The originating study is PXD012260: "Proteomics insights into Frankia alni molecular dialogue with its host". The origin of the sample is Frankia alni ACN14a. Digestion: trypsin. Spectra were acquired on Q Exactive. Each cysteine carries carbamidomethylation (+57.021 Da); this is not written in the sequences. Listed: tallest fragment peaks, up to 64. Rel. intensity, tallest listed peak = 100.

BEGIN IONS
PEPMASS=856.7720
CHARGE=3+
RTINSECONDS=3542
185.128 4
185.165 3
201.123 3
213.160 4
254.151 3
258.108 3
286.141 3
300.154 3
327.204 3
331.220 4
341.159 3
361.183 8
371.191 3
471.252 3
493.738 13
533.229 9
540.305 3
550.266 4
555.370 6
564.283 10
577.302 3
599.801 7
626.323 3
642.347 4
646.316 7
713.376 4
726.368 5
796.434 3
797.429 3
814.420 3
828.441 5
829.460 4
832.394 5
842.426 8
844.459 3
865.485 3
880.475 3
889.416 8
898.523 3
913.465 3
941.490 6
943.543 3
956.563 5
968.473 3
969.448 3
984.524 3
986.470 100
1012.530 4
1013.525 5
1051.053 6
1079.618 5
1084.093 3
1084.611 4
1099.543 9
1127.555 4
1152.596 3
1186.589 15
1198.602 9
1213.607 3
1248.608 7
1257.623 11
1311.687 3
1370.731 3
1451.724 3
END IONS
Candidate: PTKLDSAEVADALASLPGWLGDADR [almost certain]
PTMs: none
Theoretical neutral mass: 2567.2867 Da
Precursor error: +2.9 ppm
Bonds covered: 17 of 24
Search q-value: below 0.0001
Source protein: Putative pterin-4-alpha-carbinolamine dehydratase (FRAAL6136, Q0RCR5)
Precursor neutral mass: 2567.294 Da
Order not fixed by the main ion series: P1-K3, L4-S6, G21-D22, A23-R25
Assigned peaks: 361.183 -> y3, 533.229 -> y5, 646.316 -> y6, 832.394 -> y7, 889.416 -> y8, 986.470 -> y9, 493.738 -> y9^2, 1099.543 -> y10, 1186.589 -> y11, 1257.623 -> y12, 327.204 -> b3, 642.347 -> b6, 713.376 -> b7, 842.426 -> b8, 941.490 -> b9, 471.252 -> b9^2, 1012.530 -> b10, 1127.555 -> b11, 564.283 -> b11^2, 1198.602 -> b12, 599.801 -> b12^2, 1311.687 -> b13, 968.473 -> y9-18, 969.448 -> y9-17, 1451.724 -> b15-18, 726.368 -> b15-18^2, 185.128 -> int AL, 201.123 -> int SL, 258.108 -> int ADA, 286.141 -> int VAD, 300.154 -> int AEV, 341.159 -> int PGW, 371.191 -> int AEVA